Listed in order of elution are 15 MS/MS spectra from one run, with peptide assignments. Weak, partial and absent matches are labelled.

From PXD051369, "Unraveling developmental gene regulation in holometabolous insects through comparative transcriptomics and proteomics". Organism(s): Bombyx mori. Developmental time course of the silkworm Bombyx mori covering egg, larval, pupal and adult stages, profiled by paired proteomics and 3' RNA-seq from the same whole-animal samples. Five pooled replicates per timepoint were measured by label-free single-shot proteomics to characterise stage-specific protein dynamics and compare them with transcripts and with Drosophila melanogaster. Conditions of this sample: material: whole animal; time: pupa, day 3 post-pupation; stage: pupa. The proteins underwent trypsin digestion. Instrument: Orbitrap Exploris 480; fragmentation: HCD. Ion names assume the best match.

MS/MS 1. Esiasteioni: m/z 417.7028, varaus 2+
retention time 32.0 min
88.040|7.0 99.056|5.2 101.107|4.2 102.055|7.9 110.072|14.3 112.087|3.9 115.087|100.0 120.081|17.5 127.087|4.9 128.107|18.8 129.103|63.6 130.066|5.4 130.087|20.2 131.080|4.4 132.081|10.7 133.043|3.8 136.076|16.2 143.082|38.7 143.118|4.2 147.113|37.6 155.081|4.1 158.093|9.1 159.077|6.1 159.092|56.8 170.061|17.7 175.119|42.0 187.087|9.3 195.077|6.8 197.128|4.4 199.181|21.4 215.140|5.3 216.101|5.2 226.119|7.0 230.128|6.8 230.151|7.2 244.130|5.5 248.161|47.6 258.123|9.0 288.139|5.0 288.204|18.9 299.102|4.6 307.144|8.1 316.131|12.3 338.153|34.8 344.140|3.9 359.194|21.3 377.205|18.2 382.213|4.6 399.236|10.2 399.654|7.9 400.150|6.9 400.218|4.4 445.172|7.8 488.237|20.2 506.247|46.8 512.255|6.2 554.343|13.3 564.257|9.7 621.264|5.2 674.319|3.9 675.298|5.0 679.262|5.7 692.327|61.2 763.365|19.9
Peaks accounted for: 147.113 y1, 248.161 y2, 377.205 y3, 506.247 y4, 692.327 y5, 763.365 y6, 143.082 b2, 129.103 y1-H2O, 130.087 y1-NH3, 230.151 y2-H2O, 359.194 y3-H2O, 488.237 y4-H2O, 674.319 y5-H2O, 675.298 y5-NH3, 338.153 y5-NH3++, 115.087 a2, 230.128 int(AW-CO), 258.123 int(AW), 316.131 int(WE), 445.172 int(WEE), 101.107 immonium K, 102.055 immonium E, 159.092 immonium W
Assignment: AAWEETK
Est. probability: 0.99
Backbone bonds with an ion: 6 of 6
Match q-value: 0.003
Measured neutral mass: 833.391 Da

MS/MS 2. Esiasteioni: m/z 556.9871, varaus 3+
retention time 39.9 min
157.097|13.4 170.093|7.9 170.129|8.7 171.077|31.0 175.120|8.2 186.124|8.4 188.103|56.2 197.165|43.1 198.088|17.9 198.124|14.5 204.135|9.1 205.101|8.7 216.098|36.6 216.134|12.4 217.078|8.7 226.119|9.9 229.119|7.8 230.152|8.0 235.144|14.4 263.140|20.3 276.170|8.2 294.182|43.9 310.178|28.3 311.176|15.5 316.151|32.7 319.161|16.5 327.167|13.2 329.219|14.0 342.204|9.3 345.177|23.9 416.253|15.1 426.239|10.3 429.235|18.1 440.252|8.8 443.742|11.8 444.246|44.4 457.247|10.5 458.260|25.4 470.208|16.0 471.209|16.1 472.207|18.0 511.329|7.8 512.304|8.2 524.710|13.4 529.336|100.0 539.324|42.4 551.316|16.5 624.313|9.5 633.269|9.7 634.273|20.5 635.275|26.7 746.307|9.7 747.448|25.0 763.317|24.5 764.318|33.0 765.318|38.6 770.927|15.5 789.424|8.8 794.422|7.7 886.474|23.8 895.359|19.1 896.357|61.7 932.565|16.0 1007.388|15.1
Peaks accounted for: 551.316 y5, 276.170 y5++, 747.448 y7, 932.565 y9, 770.927 y15++, 624.313 b6, 794.422 b8, 329.219 y3-H2O
Assignment: KAGTEHLGKPVFGTVK
Est. probability: 0.90
Backbone bonds with an ion: 6 of 15
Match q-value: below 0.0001
Measured neutral mass: 1667.939 Da

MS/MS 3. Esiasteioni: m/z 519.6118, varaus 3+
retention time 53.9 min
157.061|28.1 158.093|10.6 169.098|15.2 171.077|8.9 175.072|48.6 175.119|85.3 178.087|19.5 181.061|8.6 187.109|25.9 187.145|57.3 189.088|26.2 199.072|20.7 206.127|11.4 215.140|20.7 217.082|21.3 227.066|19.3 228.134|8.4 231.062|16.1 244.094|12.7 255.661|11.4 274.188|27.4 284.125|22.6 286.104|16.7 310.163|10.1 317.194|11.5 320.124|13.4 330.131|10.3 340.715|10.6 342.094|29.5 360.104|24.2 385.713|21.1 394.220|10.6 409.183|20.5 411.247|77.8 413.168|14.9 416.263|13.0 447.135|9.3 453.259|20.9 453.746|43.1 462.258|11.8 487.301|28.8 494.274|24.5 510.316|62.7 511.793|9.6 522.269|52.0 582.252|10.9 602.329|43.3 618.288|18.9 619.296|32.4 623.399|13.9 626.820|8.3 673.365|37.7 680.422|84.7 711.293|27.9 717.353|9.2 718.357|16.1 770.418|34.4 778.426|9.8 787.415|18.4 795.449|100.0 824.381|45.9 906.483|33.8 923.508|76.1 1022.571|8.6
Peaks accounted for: 175.119 y1, 317.194 y3, 416.263 y4, 487.301 y5, 602.329 y6, 673.365 y7, 770.418 y8, 385.713 y8++, 409.183 b4, 522.269 b5, 310.163 b6++, 787.415 b8, 158.093 y1-NH3, 494.274 a5, 284.125 int(PAD)
Assignment: AAEHLPPAPADAVAAR
Est. probability: 0.99
Backbone bonds with an ion: 10 of 15
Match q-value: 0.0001
Measured neutral mass: 1555.814 Da
Probably mixed in: SSEDDVQDGLVHVR [z=3] - 175.072 b2, 274.188 y2, 411.247 y3, 510.316 y4, 623.399 y5, 680.422 y6, 795.449 y7, 923.508 y8

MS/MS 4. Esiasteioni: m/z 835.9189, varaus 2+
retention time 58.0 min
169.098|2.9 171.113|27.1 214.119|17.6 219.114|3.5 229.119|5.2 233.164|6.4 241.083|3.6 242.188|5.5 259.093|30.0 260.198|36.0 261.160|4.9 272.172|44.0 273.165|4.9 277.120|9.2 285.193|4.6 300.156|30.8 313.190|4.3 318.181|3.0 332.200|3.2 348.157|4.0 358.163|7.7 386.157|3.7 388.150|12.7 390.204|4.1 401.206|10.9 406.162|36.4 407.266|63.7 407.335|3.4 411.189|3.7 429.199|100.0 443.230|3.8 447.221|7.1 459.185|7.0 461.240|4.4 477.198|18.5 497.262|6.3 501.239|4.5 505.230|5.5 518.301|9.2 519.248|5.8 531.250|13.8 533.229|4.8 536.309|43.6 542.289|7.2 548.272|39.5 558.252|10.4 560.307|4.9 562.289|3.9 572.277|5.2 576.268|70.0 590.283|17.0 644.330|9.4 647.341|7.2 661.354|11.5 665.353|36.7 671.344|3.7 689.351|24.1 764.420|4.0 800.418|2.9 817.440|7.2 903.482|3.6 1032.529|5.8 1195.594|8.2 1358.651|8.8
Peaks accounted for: 903.482 y8, 1032.529 y9, 1195.594 y10, 1358.651 y11, 214.119 b3, 313.190 b4, 285.193 a4
Assignment: AAAVYYEADEELKAK
Est. probability: 0.90
Backbone bonds with an ion: 5 of 14
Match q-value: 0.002
Measured neutral mass: 1669.823 Da

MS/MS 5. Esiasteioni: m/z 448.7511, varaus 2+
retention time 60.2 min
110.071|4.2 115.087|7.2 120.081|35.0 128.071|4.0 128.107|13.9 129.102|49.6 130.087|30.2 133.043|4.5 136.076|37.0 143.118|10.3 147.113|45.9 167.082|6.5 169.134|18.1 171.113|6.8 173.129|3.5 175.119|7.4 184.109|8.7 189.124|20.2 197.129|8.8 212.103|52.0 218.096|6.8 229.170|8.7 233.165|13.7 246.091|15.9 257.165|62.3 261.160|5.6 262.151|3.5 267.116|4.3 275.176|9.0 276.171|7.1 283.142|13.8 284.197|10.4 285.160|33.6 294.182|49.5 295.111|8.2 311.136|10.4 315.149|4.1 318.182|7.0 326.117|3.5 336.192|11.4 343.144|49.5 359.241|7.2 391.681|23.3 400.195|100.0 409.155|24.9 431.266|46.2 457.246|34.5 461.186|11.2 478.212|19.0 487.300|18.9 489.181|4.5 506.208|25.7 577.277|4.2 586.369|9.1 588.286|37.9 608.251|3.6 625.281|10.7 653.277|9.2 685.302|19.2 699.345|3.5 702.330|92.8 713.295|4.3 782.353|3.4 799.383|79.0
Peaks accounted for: 175.119 y1, 359.241 y3, 487.300 y4, 586.369 y5, 311.136 b4, 212.103 a3, 283.142 a4
Assignment: [-17.0265]-QGAAVQALR
Est. probability: 0.90
Backbone bonds with an ion: 4 of 8
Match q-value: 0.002
Measured neutral mass: 895.488 Da
Probably mixed in: VPNMYFK [z=2] - 147.113 y1, 197.129 b2, 294.182 y2, 457.246 y3, 588.286 y4, 702.330 y5, 799.383 y6

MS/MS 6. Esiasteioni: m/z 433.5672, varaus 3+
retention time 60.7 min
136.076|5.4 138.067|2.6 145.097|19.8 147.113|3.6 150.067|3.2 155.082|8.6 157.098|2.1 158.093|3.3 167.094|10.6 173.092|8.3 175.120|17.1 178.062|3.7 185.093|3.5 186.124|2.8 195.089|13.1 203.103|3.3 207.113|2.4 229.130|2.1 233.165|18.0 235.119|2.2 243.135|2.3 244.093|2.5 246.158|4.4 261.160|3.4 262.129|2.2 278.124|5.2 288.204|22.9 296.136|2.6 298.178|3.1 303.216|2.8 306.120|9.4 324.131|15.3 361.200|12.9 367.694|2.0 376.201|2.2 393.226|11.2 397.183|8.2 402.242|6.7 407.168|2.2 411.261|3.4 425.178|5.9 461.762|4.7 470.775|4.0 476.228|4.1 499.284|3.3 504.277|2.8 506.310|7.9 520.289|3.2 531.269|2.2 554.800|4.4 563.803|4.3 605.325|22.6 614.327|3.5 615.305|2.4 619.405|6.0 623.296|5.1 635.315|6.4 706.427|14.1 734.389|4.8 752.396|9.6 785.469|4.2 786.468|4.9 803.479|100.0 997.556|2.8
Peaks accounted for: 175.120 y1, 246.158 y2, 393.226 y3, 506.310 y4, 619.405 y5, 706.427 y6, 803.479 y7, 402.242 y7++, 470.775 y8++, 997.556 y9, 499.284 y9++, 563.803 y10++, 614.327 y11++, 173.092 b2, 158.093 y1-NH3, 229.130 y2-NH3, 376.201 y3-NH3, 785.469 y7-H2O, 461.762 y8-H2O++, 554.800 y10-H2O++, 605.325 y11-H2O++, 155.082 b2-H2O, 145.097 a2, 157.098 int(PS-CO), 167.094 int(GH-CO), 185.093 int(PS), 195.089 int(GH), 233.165 int(LF-CO), 235.119 int(HP), 261.160 int(LF), 298.178 int(PSL), 306.120 int(EGH-H2O), 324.131 int(EGH), 411.261 int(PSLL), 425.178 int(TEGH)
Assignment: ATEGHPSLLFAR
Est. probability: 0.99
Backbone bonds with an ion: 11 of 11
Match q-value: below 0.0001
Measured neutral mass: 1297.680 Da

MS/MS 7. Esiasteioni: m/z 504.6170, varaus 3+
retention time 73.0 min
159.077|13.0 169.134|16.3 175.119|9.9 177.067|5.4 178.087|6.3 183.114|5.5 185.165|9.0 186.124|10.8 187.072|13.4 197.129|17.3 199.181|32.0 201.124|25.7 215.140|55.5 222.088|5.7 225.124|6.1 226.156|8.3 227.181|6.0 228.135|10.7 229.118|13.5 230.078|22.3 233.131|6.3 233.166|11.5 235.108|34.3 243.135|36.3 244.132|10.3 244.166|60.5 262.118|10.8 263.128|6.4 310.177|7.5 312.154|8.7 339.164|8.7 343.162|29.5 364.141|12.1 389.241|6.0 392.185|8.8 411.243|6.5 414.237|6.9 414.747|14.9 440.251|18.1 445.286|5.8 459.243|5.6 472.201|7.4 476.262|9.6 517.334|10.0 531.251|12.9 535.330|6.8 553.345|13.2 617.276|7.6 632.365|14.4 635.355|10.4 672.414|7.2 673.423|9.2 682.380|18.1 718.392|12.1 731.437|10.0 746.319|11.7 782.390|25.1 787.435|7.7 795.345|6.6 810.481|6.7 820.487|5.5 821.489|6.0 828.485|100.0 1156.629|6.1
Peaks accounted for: 389.241 y3, 517.334 y4, 632.365 y5, 731.437 y6, 828.485 y7, 414.747 y7++, 1156.629 y10, 635.355 y11++, 243.135 b2, 810.481 y7-H2O, 225.124 b2-H2O, 215.140 a2, 312.154 int(PVD), 343.162 int(LDN), 440.251 int(PVDK), 682.380 int(PVDKLE)
Assignment: IELDNVPVDKLEK
Est. probability: 0.99
Backbone bonds with an ion: 7 of 12
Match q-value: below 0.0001
Measured neutral mass: 1510.829 Da

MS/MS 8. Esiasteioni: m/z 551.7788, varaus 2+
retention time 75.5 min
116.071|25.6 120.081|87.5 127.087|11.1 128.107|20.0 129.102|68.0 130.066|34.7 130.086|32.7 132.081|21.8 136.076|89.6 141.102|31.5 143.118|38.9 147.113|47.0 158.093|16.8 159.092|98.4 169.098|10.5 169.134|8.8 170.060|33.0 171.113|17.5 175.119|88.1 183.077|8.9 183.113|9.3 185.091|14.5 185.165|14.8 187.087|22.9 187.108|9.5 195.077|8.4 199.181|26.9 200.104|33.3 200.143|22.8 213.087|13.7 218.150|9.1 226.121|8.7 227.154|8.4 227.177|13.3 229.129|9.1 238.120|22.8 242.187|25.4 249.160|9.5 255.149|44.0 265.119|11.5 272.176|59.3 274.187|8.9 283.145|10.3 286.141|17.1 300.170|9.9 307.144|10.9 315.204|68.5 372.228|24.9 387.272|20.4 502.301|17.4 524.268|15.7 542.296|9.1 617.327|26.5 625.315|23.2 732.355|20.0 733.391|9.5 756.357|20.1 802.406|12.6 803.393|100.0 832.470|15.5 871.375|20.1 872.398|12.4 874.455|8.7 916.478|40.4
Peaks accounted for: 175.119 y1, 274.187 y2, 387.272 y3, 502.301 y4, 617.327 y5, 732.355 y6, 803.393 y7, 916.478 y8, 300.170 b2, 158.093 y1-NH3, 272.176 a2, 159.092 immonium W
Assignment: WLADDDIVR
Est. probability: 0.99
Backbone bonds with an ion: 8 of 8
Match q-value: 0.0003
Measured neutral mass: 1101.543 Da

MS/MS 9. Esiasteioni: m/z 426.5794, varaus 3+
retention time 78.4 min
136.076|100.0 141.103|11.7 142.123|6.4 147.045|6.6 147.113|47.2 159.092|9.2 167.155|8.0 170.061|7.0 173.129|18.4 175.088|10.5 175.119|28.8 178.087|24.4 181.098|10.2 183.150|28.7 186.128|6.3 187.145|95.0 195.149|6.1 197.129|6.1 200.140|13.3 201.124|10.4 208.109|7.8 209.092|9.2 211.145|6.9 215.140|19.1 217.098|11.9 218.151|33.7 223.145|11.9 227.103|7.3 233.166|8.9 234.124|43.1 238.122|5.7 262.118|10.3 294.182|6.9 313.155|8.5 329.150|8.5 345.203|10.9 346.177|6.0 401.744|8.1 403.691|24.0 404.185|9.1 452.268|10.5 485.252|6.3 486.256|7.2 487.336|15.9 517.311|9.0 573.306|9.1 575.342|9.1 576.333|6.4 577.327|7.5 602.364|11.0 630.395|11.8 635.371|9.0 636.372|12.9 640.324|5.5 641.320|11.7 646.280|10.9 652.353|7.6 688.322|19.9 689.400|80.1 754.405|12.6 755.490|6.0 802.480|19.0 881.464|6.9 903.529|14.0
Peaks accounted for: 175.119 y1, 487.336 y4, 602.364 y5, 689.400 y6, 345.203 y6++, 802.480 y7, 401.744 y7++, 903.529 y8, 452.268 y8++, 262.118 b2, 200.140 y3-NH3++, 234.124 a2
Assignment: NFITISDALKR
Est. probability: 0.99
Backbone bonds with an ion: 7 of 10
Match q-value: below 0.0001
Measured neutral mass: 1276.716 Da

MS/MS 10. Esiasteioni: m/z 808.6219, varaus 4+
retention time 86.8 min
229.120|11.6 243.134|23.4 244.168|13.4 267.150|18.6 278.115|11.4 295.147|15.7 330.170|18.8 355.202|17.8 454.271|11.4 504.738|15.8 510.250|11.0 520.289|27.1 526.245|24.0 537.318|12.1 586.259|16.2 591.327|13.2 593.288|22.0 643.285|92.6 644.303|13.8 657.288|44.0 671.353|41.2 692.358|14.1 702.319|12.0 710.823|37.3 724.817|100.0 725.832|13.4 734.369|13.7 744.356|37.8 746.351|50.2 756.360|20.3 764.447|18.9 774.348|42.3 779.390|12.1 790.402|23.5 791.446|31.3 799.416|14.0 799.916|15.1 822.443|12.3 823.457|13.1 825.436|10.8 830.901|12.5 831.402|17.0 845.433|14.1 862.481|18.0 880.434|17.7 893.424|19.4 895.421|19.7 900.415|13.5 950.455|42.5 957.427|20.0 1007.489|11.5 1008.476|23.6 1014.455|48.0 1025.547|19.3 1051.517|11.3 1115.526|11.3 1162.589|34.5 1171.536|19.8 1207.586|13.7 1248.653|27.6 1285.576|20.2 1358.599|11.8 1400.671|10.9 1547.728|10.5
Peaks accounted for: 526.245 y4, 657.288 y5, 756.360 y6, 900.415 y8, 957.427 y9, 1014.455 y10, 1008.476 b8, 504.738 b8++, 1171.536 b9, 586.259 b9++, 1285.576 b10, 643.285 b10++, 724.817 b11++, 1547.728 b12, 774.348 b12++, 830.901 b13++, 895.421 b14++, 593.288 y5-CH4SO, 692.358 y6-CH4SO, 779.390 y7-CH4SO, 950.455 y10-CH4SO, 1358.599 y24-NH3++, 831.402 b13++ iso1
Assignment: FTHLQHDEYNYVIEVNNTGGGSVMGM[+15.9949]FR
Est. probability: 0.50
Alternative assignments: FTHLQHDEYNYVIEVNNTGGGSVM[+15.9949]GMFR, 0.35
Measured neutral mass: 3230.458 Da

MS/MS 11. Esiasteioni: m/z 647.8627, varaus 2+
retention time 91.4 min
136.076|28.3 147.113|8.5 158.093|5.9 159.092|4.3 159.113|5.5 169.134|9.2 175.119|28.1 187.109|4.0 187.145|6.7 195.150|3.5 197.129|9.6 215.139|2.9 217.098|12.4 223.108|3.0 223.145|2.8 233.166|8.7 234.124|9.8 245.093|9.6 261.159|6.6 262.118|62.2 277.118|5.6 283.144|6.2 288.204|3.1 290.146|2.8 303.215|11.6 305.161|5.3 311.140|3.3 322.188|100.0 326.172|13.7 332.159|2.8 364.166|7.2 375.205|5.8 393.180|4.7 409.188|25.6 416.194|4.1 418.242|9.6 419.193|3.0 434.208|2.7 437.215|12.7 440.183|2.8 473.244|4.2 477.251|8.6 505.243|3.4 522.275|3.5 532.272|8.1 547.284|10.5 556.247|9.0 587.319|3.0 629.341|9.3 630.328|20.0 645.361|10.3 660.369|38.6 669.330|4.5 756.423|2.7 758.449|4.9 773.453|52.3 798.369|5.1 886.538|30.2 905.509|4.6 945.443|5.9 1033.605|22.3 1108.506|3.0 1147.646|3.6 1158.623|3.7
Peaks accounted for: 147.113 y1, 303.215 y2, 418.242 y3, 547.284 y4, 660.369 y5, 773.453 y6, 886.538 y7, 1033.605 y8, 1147.646 y9, 262.118 b2, 409.188 b3, 522.275 b4, 756.423 y6-NH3, 245.093 b2-NH3, 505.243 b4-NH3, 234.124 a2, 233.166 int(FL-CO), 261.159 int(FL), 375.205 int(NFL)
Assignment: FNFLILEDRK
Est. probability: 0.99
Backbone bonds with an ion: 9 of 9
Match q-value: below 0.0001
Measured neutral mass: 1293.711 Da

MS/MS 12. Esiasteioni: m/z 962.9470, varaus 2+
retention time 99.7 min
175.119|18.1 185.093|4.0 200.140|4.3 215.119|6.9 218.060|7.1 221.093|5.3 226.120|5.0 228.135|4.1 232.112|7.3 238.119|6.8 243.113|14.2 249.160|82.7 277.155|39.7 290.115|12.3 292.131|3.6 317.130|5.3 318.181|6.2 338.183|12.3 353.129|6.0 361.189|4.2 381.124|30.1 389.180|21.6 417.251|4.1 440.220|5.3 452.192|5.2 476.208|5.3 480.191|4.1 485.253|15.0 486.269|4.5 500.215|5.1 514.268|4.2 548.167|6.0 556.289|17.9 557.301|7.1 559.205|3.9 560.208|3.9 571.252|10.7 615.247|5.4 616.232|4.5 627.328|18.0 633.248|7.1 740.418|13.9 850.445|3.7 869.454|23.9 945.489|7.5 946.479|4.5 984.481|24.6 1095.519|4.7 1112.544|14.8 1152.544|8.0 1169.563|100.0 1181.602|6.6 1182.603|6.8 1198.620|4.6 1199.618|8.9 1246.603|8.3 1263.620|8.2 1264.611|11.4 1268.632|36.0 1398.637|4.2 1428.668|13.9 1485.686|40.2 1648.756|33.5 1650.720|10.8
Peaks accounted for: 175.119 y1, 338.183 y2, 485.253 y3, 556.289 y4, 627.328 y5, 740.418 y6, 869.454 y7, 984.481 y8, 1112.544 y9, 1169.563 y10, 1268.632 y11, 1428.668 y12, 1485.686 y13, 1648.756 y14, 277.155 b2, 440.220 b3, 1095.519 y9-NH3, 1152.544 y10-NH3, 249.160 a2, 218.060 int(GC[+57.0215]), 221.093 int(YG), 317.130 int(GC[+57.0215]V), 381.124 int(YGC[+57.0215]), 480.191 int(YGC[+57.0215]V)
Assignment: YIYGC[+57.0215]VGQDELAAFYR
Est. probability: 0.99
Backbone bonds with an ion: 14 of 15
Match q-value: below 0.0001
Measured neutral mass: 1923.879 Da

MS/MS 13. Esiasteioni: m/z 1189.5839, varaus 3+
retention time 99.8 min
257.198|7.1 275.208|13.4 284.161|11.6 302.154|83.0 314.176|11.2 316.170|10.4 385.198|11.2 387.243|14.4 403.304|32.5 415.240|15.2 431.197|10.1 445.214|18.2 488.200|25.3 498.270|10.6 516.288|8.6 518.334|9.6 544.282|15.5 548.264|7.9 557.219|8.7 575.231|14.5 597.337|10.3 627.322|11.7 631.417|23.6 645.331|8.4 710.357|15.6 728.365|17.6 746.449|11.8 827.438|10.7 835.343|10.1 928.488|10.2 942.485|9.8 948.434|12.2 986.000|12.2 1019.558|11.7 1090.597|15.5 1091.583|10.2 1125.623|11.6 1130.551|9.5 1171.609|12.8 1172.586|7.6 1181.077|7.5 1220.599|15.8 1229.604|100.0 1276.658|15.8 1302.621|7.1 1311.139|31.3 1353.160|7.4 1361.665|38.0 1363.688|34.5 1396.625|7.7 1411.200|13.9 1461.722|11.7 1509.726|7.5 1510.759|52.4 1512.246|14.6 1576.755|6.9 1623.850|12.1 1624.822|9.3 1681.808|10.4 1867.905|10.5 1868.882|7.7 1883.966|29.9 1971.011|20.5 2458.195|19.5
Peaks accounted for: 275.208 y2, 403.304 y3, 518.334 y4, 631.417 y5, 746.449 y6, 1019.558 y8, 1090.597 y9, 1276.658 y11, 1363.688 y12, 1510.759 y13, 1623.850 y14, 1883.966 y16, 942.485 y16++, 1971.011 y17, 986.000 y17++, 1130.551 y20++, 1181.077 y21++, 2458.195 y22, 1229.604 y22++, 1311.139 y23++, 1361.665 y24++, 1411.200 y25++, 1461.722 y26++, 1512.246 y27++, 1576.755 y28++, 302.154 b3, 415.240 b4, 544.282 b5, 645.331 b6, 257.198 y2-H2O, 1220.599 y22-H2O++, 1302.621 y23-NH3++, 1353.160 y24-NH3++, 1624.822 y29-NH3++, 627.322 b6-H2O, 728.365 b7-H2O, 827.438 b8-H2O, 928.488 b9-H2O, 387.243 a4, 516.288 a5, 316.170 int(MAL), 445.214 int(MALE), 488.200 int(PTSSD), 575.231 int(PTSSDS)
Assignment: VMALETTVTYPTSSDSPYIFSGEAC[+57.0215]LDLDKKK
Est. probability: 0.99
Backbone bonds with an ion: 23 of 31
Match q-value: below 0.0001
Measured neutral mass: 3565.730 Da

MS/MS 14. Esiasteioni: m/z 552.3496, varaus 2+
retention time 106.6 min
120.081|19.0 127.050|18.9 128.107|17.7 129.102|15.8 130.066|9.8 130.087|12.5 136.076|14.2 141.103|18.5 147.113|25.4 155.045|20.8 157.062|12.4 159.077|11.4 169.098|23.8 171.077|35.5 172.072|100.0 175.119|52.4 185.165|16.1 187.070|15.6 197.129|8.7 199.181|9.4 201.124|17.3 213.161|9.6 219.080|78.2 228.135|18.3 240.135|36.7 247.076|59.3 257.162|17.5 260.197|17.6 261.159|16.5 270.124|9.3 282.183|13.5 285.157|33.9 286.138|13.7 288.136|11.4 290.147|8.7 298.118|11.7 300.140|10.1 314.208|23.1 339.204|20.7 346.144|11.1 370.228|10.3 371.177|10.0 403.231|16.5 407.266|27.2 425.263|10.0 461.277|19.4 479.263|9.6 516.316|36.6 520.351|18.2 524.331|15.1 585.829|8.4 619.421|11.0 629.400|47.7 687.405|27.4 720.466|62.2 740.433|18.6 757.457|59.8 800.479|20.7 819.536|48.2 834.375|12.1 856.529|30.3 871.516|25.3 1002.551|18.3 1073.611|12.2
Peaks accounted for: 147.113 y1, 260.197 y2, 407.266 y3, 520.351 y4, 619.421 y5, 720.466 y6, 819.536 y7, 172.072 b2, 285.157 b3, 129.102 y1-H2O, 130.087 y1-NH3, 155.045 b2-NH3, 257.162 a3, 314.208 int(IVT), 461.277 int(TVLF), 120.081 immonium F
Assignment: GNIVTVLFIK
Est. probability: 0.90
Backbone bonds with an ion: 8 of 9
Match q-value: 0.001
Measured neutral mass: 1102.685 Da
Probably mixed in: DMVQLLLDR [z=2] - 175.119 y1, 247.076 b2, 290.147 y2, 346.144 b3, 403.231 y3, 516.316 y4, 629.400 y5, 757.457 y6, 856.529 y7

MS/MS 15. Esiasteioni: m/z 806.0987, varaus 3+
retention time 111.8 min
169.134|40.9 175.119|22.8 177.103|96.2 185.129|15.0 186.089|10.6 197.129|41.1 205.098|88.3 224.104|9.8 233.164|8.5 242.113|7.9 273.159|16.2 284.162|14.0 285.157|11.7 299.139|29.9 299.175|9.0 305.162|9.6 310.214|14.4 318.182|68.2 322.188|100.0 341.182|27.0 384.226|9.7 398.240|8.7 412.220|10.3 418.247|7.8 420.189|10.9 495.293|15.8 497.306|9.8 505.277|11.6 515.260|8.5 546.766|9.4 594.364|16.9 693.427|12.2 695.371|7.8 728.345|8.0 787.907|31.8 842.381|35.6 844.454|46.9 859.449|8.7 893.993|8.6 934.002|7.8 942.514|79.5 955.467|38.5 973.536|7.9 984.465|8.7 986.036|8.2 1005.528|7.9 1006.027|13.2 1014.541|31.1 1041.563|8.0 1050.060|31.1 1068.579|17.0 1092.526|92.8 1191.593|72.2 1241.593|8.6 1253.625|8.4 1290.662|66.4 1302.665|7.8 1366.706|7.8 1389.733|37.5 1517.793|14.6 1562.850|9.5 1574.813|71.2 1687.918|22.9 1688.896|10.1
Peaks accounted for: 175.119 y1, 322.188 y2, 728.345 y5, 842.381 y6, 955.467 y7, 1092.526 y8, 546.766 y8++, 1191.593 y9, 1290.662 y10, 1389.733 y11, 695.371 y11++, 1517.793 y12, 1574.813 y13, 787.907 y13++, 844.454 y14++, 893.993 y15++, 942.514 y16++, 986.036 y17++, 1014.541 y18++, 1050.060 y19++, 205.098 b2, 318.182 b3, 305.162 y2-NH3, 420.189 y3-NH3, 934.002 y16-NH3++, 1005.528 y18-H2O++, 1006.027 y18-NH3++, 515.260 b6-H2O, 177.103 a2, 169.134 int(PV-CO), 185.129 int(LA), 186.089 int(GQ), 197.129 int(PV), 224.104 int(GSP-H2O), 242.113 int(GSP), 284.162 int(SPV), 285.157 int(GQV), 299.175 int(IGQ), 310.214 int(PVI), 341.182 int(GSPV), 384.226 int(GQVV), 398.240 int(VIGQ), 495.293 int(PVIGQ), 594.364 int(PVIGQV)
Assignment: GFLAGSPVIGQVVVHLNQYDFR
Est. probability: 0.99
Backbone bonds with an ion: 18 of 21
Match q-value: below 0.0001
Measured neutral mass: 2415.274 Da